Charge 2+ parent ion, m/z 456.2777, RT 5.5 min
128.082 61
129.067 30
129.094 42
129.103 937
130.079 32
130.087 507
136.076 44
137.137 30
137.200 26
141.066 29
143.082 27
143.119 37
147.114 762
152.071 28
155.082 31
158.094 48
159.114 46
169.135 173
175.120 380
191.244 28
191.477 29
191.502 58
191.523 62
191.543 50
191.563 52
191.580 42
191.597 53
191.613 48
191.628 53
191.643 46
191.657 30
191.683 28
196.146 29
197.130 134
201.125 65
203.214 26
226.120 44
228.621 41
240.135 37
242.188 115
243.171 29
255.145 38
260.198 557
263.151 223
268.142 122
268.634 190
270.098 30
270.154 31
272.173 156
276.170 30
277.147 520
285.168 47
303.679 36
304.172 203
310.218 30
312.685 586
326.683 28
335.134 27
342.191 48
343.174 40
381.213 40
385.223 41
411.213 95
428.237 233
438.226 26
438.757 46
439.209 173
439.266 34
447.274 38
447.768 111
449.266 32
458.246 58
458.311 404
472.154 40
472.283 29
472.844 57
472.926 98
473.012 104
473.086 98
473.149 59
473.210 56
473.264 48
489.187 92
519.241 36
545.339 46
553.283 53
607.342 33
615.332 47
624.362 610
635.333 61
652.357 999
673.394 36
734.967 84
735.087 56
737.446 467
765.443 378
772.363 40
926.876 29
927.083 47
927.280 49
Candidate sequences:
#1 QRGNPVLK - good, 95%
Elemental formula: C39H70N14O11 | Precursor error: +6.6 ppm | Matched intensity: 55% | Bond coverage: 6 of 7 | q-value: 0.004 | Protein's organism: Homo sapiens | Precursor neutral mass: 910.541 Da
Marked peaks:
m/z 652.357: b6+
m/z 129.103: y1-H2O+
m/z 147.114: y1+
m/z 624.362: a6+
m/z 260.198: y2+
m/z 277.147: b5++
m/z 130.087: y1-NH3+
m/z 737.446: a7+
m/z 765.443: b7+
m/z 268.634: b5-NH3++
m/z 439.209: b4-NH3+
m/z 268.142: b2-NH3+
m/z 242.188: y2-H2O+
m/z 447.768: precursor-NH3++
m/z 635.333: b6-NH3+
m/z 553.283: b5+
m/z 342.191: b3+
m/z 285.168: b2+
m/z 228.621: b4++
m/z 447.274: precursor-H2O++
m/z 243.171: y2-NH3+
m/z 326.683: b6++
m/z 438.226: b4-H2O+

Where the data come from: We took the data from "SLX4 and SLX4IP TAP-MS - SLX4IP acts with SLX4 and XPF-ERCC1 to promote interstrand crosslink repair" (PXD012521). The sample under study is from Homo sapiens. The sample: strain: HEK293T; material: cells; treatment: untreated; extract: tandem affinity purification (streptavidin and S-protein beads). Proteins were cut into peptides with trypsin. Spectra were acquired by HCD fragmentation; the instrument was Q Exactive.